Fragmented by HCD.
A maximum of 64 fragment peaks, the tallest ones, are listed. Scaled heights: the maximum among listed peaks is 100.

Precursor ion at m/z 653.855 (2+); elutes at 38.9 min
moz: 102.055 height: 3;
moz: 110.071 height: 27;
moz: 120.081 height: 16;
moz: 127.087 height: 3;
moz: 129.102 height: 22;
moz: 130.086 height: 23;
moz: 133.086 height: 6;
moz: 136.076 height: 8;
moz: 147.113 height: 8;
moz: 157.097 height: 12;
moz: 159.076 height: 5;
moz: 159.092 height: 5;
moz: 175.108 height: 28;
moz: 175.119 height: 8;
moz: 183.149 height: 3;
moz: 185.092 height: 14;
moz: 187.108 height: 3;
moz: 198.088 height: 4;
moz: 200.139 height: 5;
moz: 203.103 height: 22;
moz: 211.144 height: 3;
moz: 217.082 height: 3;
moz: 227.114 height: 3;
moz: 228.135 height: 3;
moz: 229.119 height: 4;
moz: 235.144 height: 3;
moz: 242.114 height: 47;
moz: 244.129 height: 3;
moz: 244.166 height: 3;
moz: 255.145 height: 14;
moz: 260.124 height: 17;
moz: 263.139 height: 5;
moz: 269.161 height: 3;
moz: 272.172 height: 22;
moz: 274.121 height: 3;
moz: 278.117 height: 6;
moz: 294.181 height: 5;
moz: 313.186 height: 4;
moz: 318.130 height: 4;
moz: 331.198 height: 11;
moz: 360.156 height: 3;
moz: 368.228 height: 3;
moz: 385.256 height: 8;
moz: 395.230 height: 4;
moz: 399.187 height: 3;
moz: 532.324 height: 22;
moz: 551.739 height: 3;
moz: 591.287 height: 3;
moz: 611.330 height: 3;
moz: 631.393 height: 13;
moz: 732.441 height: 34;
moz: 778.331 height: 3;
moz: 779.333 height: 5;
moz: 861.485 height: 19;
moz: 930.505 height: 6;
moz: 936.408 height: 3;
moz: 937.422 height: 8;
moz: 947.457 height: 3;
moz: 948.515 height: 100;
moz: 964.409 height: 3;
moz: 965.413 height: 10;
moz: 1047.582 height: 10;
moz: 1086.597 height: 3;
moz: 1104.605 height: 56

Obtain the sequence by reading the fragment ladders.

The uncharged mass of the precursor at m/z 653.855 (2+) is 1305.695 Da.

y ions read from the C-terminal end; the starting point is water plus a proton (19.018):
y1 175.119: +156.101 = R
y2 272.172: +97.053 = P
y3 385.256: +113.084 = L/I
y4 532.324: +147.068 = F
y5 631.393: +99.069 = V
y6 732.441: +101.048 = T
y7 861.485: +129.044 = E
y8 948.515: +87.030 = S
y9 1047.582: +99.067 = V
y10 1104.605: +57.023 = G
Remaining mass between the last y ion and MH+: 202.10 = possibly T + T

b series, N-terminal residue first, counted from a proton (1.007):
b2 203.103: +202.096 = maybe A + M, or T + T; order not shown
b3 260.124: +57.021 = G

That gives <gap 202.096>GVSETVFLPR; these steps do not settle the rest. Each L may be isoleucine.

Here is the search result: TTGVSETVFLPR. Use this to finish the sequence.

The gap of 202.096 is TT, calculated 202.095.
Total: 1305.693 Da calculated, 1305.695 Da from the precursor.

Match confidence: firm
Ions assigned: y1 +R at 175.12, y2 +P at 272.17, y3 +L at 385.26, y4 +F at 532.32, y5 +V at 631.39, y6 +T at 732.44, y7 +E at 861.49, y8 +S at 948.52, y9 +V at 1047.58, y10 +G at 1104.61, b2 +TT at 203.10, b3 +G at 260.12, y2-NH3 at 255.15, y3-NH3 at 368.23, y8-H2O at 930.51, y10-H2O at 1086.60, b2-H2O at 185.09, b3-H2O at 242.11, a2 at 175.11, GV-CO internal at 129.10, GV internal at 157.10, TG internal at 159.08, LP-CO internal at 183.15, VS internal at 187.11, LP internal at 211.14, SE internal at 217.08, GVS internal at 244.13, SET internal at 318.13, imm E at 102.06, imm F at 120.08